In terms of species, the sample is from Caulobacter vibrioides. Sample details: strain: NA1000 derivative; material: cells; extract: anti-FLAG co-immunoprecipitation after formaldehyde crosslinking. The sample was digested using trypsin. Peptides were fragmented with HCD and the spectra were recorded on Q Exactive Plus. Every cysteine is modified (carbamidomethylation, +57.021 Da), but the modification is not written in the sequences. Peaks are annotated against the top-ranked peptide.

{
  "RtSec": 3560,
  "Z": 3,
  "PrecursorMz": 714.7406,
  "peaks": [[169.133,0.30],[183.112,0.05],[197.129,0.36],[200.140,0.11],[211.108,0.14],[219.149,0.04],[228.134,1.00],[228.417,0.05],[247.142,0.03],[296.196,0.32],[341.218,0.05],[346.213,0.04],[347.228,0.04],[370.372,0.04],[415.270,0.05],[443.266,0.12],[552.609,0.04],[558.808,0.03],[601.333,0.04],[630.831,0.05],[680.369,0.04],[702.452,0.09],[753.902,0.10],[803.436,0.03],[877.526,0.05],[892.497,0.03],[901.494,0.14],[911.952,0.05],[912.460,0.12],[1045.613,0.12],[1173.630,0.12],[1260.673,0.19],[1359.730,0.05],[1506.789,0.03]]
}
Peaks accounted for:
| m/z | ion |
|---|---|
| 347.228 | y_3 +TVK |
| 702.452 | y_7 |
| 558.808 | y_11^2 |
| 1173.630 | y_12 +G |
| 630.831 | y_13^2 +S |
| 1359.730 | y_14 +V |
| 680.369 | y_14^2 |
| 1506.789 | y_15 +F |
| 753.902 | y_15^2 |
| 803.436 | y_16^2 +V |
| 901.494 | y_18^2 +PV |
| 601.333 | y_18^3 |
| 228.134 | b_2 +LN |
| 341.218 | b_3 +I |
| 892.497 | y_18-H2O^2 |
| 211.108 | b_2-NH3 |
| 200.140 | a_2 |
| 169.133 | PV-CO internal |
| 197.129 | PV internal |
| 219.149 | VF-CO internal |
| 247.142 | VF internal |
| 296.196 | PVV internal |
| 346.213 | VVF internal |
| 443.266 | PVVF internal |
Top candidate: LNIPVVFVSGGPMEAGKVTVK
Reliability: secure, 99%
PTMs: none | Formula: C98H164N24O27S | Calculated mass: 2141.1918 Da | Mass error: +3.8 ppm | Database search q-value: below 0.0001 | From protein: Dihydroxy-acid dehydratase (ilvD, B8H367) | Position in protein: 136-156 | Neutral mass: 2141.200 Da | Order not shown by the fragments: L1-N2, P4-V5, G11-E14, A15-V18, T19-K21